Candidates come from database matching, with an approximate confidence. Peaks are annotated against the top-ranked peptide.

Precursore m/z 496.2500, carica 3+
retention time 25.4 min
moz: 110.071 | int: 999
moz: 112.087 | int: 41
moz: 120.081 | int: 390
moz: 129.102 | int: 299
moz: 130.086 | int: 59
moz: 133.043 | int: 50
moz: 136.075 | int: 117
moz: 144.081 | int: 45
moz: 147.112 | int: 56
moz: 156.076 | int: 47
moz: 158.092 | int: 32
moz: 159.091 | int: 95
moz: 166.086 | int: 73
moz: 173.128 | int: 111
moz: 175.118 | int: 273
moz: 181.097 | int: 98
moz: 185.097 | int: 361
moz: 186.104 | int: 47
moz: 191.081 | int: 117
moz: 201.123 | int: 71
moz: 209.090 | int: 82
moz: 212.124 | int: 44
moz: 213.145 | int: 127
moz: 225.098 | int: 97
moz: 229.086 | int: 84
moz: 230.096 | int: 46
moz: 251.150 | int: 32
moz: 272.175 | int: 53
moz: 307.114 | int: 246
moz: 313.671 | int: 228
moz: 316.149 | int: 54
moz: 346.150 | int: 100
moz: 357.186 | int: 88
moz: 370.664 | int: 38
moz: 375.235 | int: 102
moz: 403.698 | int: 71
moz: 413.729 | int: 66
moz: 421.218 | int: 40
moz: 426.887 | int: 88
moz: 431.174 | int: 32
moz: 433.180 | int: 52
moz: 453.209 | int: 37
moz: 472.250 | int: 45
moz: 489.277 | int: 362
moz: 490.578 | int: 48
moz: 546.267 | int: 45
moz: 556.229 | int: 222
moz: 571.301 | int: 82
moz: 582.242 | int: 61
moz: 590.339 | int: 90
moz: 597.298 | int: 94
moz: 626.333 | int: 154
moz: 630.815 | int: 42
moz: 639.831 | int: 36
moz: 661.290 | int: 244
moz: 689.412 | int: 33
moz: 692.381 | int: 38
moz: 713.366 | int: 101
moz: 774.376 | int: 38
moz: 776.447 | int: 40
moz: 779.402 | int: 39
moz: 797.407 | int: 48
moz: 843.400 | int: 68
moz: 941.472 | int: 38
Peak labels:
  110.071 imm(H)
  112.087 imm(R-NH3)
  158.092 y1-NH3
  173.128 int SL-CO
  175.118 y1
  181.097 a2
  191.081 b2-H2O
  201.123 int SL
  209.090 b2
  225.098 int HS
  313.671 y5(2+)
  316.149 int SLD
  346.150 b3
  357.186 y6(2+)
  375.235 y3
  413.729 y7(2+)
  426.887 y11(3+)
  433.180 b4
  453.209 int HSLD
  472.250 y4-NH3
  489.277 y4
  490.578 precursor-NH3(3+)
  546.267 b5
  571.301 y10(2+)
  626.333 y5
  630.815 y11-H2O(2+)
  639.831 y11(2+)
  661.290 b6
  713.366 y6
  774.376 b7
  843.400 b8-H2O
  941.472 y8
Leading candidate: (pyro)-QPHSLDLSHNSLR
ID confidence: 0.99
Chemical formula: C63H99N21O21
Error: -2.9 ppm
Share of listed intensity explained: 56%
Cleavages seen: 10 of 12
Neutral mass: 1485.728 Da
Stretches of unproven order: Q1-P2, S11-L12

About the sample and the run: Sample species: Homo sapiens. The sample: material: urine; clinical group: healthy; extract: protein fraction (ultrafiltration retentate, digested); fraction: fraction 7-9; method: LC-MS/MS, Q Exactive. Spectra were acquired by HCD fragmentation.